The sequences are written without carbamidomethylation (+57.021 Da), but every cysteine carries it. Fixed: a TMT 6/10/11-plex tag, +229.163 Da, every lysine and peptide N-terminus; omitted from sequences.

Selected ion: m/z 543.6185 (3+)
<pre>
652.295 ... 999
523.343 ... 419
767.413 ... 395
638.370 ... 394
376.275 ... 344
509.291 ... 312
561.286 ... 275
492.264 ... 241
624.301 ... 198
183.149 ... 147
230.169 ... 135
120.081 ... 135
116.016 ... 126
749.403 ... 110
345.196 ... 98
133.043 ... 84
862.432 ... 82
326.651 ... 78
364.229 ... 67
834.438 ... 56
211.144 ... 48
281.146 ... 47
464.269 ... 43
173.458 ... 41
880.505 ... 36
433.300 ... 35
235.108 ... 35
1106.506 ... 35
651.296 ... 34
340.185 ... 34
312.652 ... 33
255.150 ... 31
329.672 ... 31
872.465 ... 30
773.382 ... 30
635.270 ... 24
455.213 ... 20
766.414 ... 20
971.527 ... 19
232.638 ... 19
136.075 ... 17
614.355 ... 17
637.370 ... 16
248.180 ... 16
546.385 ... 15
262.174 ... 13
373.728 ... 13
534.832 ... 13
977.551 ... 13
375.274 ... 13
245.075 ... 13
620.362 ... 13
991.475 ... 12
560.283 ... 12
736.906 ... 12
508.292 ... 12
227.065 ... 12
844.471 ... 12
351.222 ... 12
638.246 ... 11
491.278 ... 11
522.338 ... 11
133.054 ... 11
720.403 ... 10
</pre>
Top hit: DFCPLEDFK (near certain, 99%)
Mass error: +0.9 ppm; Explained intensity: 73%; Bonds covered: 8 of 8; Observed mass: 1627.834 Da; Stretches of unproven order: none
Fragment matches:
m/z 120.081: imm. F
m/z 133.043: imm. C(cam)
m/z 183.149: PL-CO internal
m/z 211.144: PL internal
m/z 227.065: ED-H2O internal
m/z 230.169: cleaved tag
m/z 245.075: ED internal
m/z 262.174: y2++
m/z 340.185: PLE internal
m/z 345.196: b1
m/z 376.275: y1
m/z 455.213: PLED internal
m/z 464.269: a2
m/z 492.264: b2
m/z 523.343: y2
m/z 560.283: y7-H2O++
m/z 620.362: y3-H2O
m/z 624.301: a3
m/z 638.370: y3
m/z 652.295: b3
m/z 749.403: y4-H2O
m/z 767.413: y4
m/z 834.438: a5
m/z 862.432: b5
m/z 880.505: y5
m/z 977.551: y6
m/z 991.475: b6
m/z 1106.506: b7

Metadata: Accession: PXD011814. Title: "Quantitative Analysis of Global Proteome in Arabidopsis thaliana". Biological source: Arabidopsis thaliana. Proteolysis was carried out with trypsin. Precursors were fragmented using HCD; instrument: Q Exactive.